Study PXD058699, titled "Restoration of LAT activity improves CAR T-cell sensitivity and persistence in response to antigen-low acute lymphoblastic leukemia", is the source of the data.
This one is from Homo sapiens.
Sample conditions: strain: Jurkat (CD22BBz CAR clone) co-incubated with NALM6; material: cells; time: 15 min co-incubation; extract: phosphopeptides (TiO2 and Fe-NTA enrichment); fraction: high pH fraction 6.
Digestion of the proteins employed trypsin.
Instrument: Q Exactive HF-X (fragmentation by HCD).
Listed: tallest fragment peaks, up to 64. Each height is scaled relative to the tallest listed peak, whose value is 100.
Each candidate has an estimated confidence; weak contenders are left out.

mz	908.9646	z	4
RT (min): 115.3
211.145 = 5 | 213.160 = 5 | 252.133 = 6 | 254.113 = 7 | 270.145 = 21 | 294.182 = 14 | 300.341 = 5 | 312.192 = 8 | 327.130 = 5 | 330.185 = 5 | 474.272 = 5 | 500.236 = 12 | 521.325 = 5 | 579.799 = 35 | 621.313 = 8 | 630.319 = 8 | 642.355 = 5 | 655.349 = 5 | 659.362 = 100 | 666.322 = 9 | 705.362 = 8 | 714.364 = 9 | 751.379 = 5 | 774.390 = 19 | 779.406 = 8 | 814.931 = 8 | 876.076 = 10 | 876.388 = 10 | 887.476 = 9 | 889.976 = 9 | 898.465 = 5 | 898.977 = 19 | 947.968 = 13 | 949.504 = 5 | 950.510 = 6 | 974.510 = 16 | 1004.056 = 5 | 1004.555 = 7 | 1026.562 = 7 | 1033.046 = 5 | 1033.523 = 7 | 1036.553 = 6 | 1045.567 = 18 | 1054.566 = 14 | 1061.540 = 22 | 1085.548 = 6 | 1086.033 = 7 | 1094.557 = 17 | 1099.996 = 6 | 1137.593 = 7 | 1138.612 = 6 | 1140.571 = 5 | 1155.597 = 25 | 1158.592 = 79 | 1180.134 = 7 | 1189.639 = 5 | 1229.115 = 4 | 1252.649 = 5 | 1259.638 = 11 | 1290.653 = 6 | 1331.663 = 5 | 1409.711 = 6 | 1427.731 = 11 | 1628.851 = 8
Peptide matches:
* ESQLAHIK[+4.0251]DEPPPLS[+79.9663]PAPLTPATPSSLDPFFSR[+6.0201] (0.99)
Mods: a SILAC label on K8, phosphorylation on S15 and a heavy SILAC label on R33
Chemical formula: C155[13C]6H245[2H]4N40O53P
Intensity explained: 78%
Backbone bonds with an ion: 14 of 32
Residues whose order the peaks leave open: E1-H6, K8-D9, P12-A17, P18-T20, P21-A22, P29-R33
Labelled peaks: 211.145 -> PL internal; 252.133 -> TPA-H2O internal; 270.145 -> TPA internal; 294.182 -> PLT-H2O internal; 312.192 -> PLT internal; 327.130 -> b3-H2O; 330.185 -> y5++; 500.236 -> PSSLD internal; 579.799 -> y10++; 621.313 -> y11-H2O++; 630.319 -> y11++; 659.362 -> y5; 666.322 -> b6; 705.362 -> y13-H2O++; 714.364 -> y13++; 774.390 -> y6; 779.406 -> b7; 814.931 -> b15-H3PO4++; 887.476 -> y7; 898.977 -> b17-H3PO4++; 947.968 -> b17++; 974.510 -> y8; 1004.056 -> b19-H3PO4++; 1004.555 -> b19-H3PO4++ M+1; 1026.562 -> b9; 1054.566 -> b20-H3PO4++; 1061.540 -> y9; 1094.557 -> b20-H2O++; 1137.593 -> b10-H2O; 1138.612 -> b22-H3PO4++; 1140.571 -> y10-H2O; 1155.597 -> b10; 1158.592 -> y10; 1229.115 -> b23-H2O++; 1252.649 -> b11; 1259.638 -> y11; 1409.711 -> y13-H2O; 1427.731 -> y13; 1628.851 -> b15-H3PO4